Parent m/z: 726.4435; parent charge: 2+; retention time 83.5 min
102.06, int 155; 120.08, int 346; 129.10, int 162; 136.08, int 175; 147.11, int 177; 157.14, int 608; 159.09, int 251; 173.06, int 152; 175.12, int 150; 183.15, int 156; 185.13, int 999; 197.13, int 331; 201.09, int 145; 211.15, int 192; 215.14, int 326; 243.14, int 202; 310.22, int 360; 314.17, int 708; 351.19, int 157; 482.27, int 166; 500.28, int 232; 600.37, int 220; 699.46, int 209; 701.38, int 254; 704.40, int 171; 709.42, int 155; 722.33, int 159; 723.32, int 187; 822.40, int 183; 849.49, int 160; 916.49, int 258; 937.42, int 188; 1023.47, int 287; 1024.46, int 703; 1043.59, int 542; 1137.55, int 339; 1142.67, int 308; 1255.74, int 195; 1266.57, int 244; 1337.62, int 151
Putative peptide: VPLVSEVQIAQLR
How sure: favoured
Other possibilities: nothing close
Ion assignments: imm(E) (102.06); y(1) (175.12); b(2) (197.13); b(3) (310.22); y(9) (1043.59); y(10) (1142.67); y(11) (1255.74)

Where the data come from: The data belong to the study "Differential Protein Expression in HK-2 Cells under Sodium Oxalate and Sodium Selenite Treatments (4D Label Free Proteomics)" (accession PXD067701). The origin of the sample is Homo sapiens. Conditions of this sample: strain: HK-2; material: cells; treatment: sodium oxalate. The protease used was trypsin. Precursors were fragmented using HCD; instrument: Q Exactive.